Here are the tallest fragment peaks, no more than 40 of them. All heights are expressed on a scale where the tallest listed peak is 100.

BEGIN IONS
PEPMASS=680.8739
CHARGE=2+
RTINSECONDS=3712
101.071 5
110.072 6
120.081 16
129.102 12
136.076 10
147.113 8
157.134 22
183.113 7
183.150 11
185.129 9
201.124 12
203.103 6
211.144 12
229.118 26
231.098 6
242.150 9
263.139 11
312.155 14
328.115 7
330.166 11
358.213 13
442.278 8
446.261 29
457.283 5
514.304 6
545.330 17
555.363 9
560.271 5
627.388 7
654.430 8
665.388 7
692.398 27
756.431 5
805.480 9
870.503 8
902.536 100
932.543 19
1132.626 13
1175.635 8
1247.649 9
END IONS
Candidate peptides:
1. IDTEPLFVGLEK (confidence 0.99)
Mods: none
Share of listed intensity explained: 69%
Observed mass: 1359.733 Da
Order taken from the database: G9-E11
Peak assignments: 120.08 [immonium F], 129.10 [y1-H2O], 147.11 [y1], 183.15 [int PL-CO], 201.12 [a2], 203.10 [int TE-CO], 211.14 [int PL], 229.12 [b2], 231.10 [int TE], 312.16 [b3-H2O], 330.17 [b3], 358.21 [int PLF], 446.26 [y4], 457.28 [int PLFV], 514.30 [int PLFVG], 545.33 [y5], 627.39 [int PLFVGL], 692.40 [y6], 805.48 [y7], 902.54 [y8], 1132.63 [y10], 1247.65 [y11]
Likely co-fragmented peptide: MINQEQILAQSEVIAVPR, charge 3, m/z 680.37; its peaks: 442.28 [y4], 555.36 [y5], 654.43 [y6], 870.50 [y8]

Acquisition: Protease: trypsin. The instrument was Q Exactive.